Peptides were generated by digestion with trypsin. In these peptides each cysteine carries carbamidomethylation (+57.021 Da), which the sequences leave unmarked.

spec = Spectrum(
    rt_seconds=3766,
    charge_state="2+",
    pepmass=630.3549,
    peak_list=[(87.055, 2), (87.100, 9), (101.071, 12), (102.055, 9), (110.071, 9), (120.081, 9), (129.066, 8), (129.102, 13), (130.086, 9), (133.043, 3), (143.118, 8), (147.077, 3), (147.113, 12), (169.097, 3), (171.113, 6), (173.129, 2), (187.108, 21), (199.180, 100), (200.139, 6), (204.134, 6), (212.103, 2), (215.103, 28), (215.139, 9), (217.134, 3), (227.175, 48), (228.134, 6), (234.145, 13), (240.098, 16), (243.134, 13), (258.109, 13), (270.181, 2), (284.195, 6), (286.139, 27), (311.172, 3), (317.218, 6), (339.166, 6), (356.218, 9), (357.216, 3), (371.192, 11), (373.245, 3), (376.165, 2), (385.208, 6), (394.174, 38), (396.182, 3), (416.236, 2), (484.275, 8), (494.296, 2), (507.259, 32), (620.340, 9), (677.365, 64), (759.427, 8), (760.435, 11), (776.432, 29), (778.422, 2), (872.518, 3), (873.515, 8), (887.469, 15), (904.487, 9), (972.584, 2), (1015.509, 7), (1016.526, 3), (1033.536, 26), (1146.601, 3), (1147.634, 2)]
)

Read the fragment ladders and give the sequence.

At charge 2+, a precursor m/z of 630.3549 gives a neutral mass of 1258.695 Da.

y ladder from the C-terminus, baseline water + proton = 19.018:
y1 147.113: +128.095 = K
y2 234.145: +87.032 = S
y3 394.174: +160.029 = C(+57.02)
y4 507.259: +113.085 = L/I
y5 620.340: +113.081 = L/I
y6 677.365: +57.025 = G
y7 776.432: +99.067 = V
y8 904.487: +128.055 = Q
y9 1033.536: +129.049 = E
From the last y ion to the intact peptide (MH+): 226.17 = maybe L/I + L/I

Reading from the N-terminal end, the b series starts at a proton (1.007):
b2 227.175: +226.168 = maybe L/I + L/I
b3 356.218: +129.043 = E
b4 484.275: +128.057 = Q

Together the steps give (226.168 Da)EQVGLLCSK, with each open stretch written as its mass. Each L may be isoleucine.

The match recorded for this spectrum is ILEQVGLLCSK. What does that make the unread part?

226.168 Da is IL, whose residues add up to 226.168.
Whole peptide: calculated 1258.696 Da, measured 1258.695.

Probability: 0.99
Explained peaks:
- Q immonium, 101.07
- E immonium, 102.06
- y1-H2O, 129.10
- y1-NH3, 130.09
- C(cam) immonium, 133.04
- internal GL-CO, 143.12
- y1, 147.11
- internal GL, 171.11
- a2, 199.18
- internal QV-CO, 200.14
- internal LE-CO, 215.14
- b2, 227.18
- internal QV, 228.13
- y2, 234.15
- internal EQ-H2O, 240.10
- internal LE, 243.13
- internal EQ, 258.11
- internal VGL, 270.18
- internal GLL, 284.20
- b3, 356.22
- internal LEQ, 371.19
- y3-H2O, 376.17
- y3, 394.17
- b4, 484.28
- y4, 507.26
- y5, 620.34
- y6, 677.37
- y7, 776.43
- y8-NH3, 887.47
- y8, 904.49
- y9, 1033.54